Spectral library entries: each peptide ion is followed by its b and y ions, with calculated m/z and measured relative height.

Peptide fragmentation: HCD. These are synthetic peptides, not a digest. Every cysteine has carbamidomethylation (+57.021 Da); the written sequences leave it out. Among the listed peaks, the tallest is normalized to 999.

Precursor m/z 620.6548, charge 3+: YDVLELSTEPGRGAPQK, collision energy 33
147.113 170 y1
279.098 999 b2
372.224 300 y3
378.166 400 b3
405.733 270 y8++
470.254 40 y9++
491.250 40 b4
500.283 40 y5
520.778 150 y10++
564.294 519 y11++
620.836 549 y12++
685.357 529 y13++
741.899 440 y14++
791.433 160 y15++
810.458 939 y8
939.501 240 y9
1040.548 290 y10
1127.580 410 y11
1240.664 100 y12
1369.707 40 y13

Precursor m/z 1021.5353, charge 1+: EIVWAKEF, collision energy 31
243.134 679 b2
342.202 999 b3
423.224 789 y3
494.261 460 y4
528.282 390 b4
599.319 490 b5
680.340 400 y5
856.456 470 b7

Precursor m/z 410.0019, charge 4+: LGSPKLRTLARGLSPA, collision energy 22
187.108 50 y2
455.289 30 b13+++
484.300 999 b14+++
508.639 50 y15+++
516.651 20 b15+++

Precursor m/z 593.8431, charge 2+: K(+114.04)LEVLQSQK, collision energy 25
147.113 70 y1
275.171 40 y2
356.229 330 b2
362.203 210 y3
413.245 10 b6++
485.272 220 b3
490.262 150 y4
584.340 200 b4
603.346 310 y5
697.424 140 b5
702.414 310 y6
825.483 130 b6
831.457 999 y7
912.515 50 b7
944.541 180 y8
1040.573 70 b8

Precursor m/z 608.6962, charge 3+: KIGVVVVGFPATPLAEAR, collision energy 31
175.119 30 y1
246.156 120 y2
328.690 370 y6++
348.244 10 b7++
375.199 30 y3
376.755 20 b8++
379.214 90 y7++
398.276 30 b4
446.236 180 y4
450.289 10 b9++
463.259 210 y9++
497.345 70 b5
498.816 20 b10++
536.793 10 y10++
559.320 160 y5
596.413 160 b6
656.373 999 y6
695.481 70 b7
752.503 300 b8
757.420 250 y7
828.457 160 y8
899.571 440 b9
925.510 430 y9
1067.661 70 b11
1129.600 30 y11
1168.709 40 b12

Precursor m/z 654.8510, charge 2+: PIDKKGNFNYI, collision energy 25
132.102 20 y1
211.144 200 b2
295.165 210 y2
326.171 170 b3
409.208 30 y3
450.751 30 b8++
454.266 60 b4
507.772 290 b9++
549.783 80 y9++
582.361 50 b5
589.304 999 b10++
606.325 120 y10++
639.382 20 b6
727.341 10 y6
753.425 40 b7
855.436 60 y7
900.494 100 b8
983.531 90 y8
1014.537 120 b9
1098.558 260 y9
1177.600 10 b10
1211.642 40 y10